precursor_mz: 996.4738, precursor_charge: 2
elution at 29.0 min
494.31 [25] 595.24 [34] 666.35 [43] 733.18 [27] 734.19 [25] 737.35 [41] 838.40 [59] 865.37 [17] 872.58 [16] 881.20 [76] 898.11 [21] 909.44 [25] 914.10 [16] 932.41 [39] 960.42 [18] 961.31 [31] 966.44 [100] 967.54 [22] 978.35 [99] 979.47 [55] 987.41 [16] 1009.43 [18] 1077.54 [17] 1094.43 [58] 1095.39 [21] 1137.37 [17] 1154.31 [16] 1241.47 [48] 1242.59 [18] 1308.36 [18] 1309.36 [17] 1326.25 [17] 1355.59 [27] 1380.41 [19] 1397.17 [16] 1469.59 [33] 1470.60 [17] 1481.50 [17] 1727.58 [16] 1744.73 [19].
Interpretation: AC(cam)YQNNFQGATAATFVTK (very high)
Modifications: carbamidomethylation on C2; Molecular formula: C87H130N24O28S; Calculated mass: 1990.9207 Da; Precursor mass error: +6.2 ppm; Bonds covered: 13 of 17; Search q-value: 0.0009; Order taken from the database: C2-Q4, F15-V16, T17-K18
Assigned peaks: 494.31 (y4) | 595.24 (y5 +T) | 666.35 (y6 +A) | 737.35 (y7 +A) | 838.40 (y8 +T) | 909.44 (y9 +A) | 966.44 (y10 +G) | 1094.43 (y11 +Q) | 1241.47 (y12 +F) | 1355.59 (y13 +N) | 1469.59 (y14 +N) | 961.31 (y17++ +C(cam)YQ) | 1154.31 (b10) | 1744.73 (b16) | 1077.54 (y11-NH3) | 733.18 (b6-H2O) | 1009.43 (b8-NH3) | 1137.37 (b10-NH3) | 1380.41 (b13-NH3) | 1481.50 (b14-NH3) | 1727.58 (b16-NH3) | 881.20 (y16++ or b7-NH3) | 987.41 (precursor-H2O++) | 967.54 (y10 13C) | 1095.39 (y11 13C) | 1242.59 (y12 13C) | 1470.60 (y14 13C)

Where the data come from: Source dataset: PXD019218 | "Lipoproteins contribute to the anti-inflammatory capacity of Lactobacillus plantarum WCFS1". The origin of the sample is Lactiplantibacillus plantarum WCFS1. Culture supernatant proteins TCA-precipitated, SDS-PAGE, five gel slices per sample, in-gel trypsin digestion, C18 cleanup, nanoLC (EASY-nLC) on LTQ Orbitrap XL, label-free quantitation. The sample: strain: WCFS1; material: culture supernatant proteins; medium: chemically defined medium; extract: TCA precipitation, SDS-PAGE gel slices; genotype: lgt deletion mutant; fraction: gel slice 5. Digestion: trypsin. The experiment used CID for fragmentation. MS2 resolution: low (0.5 m/z tolerance).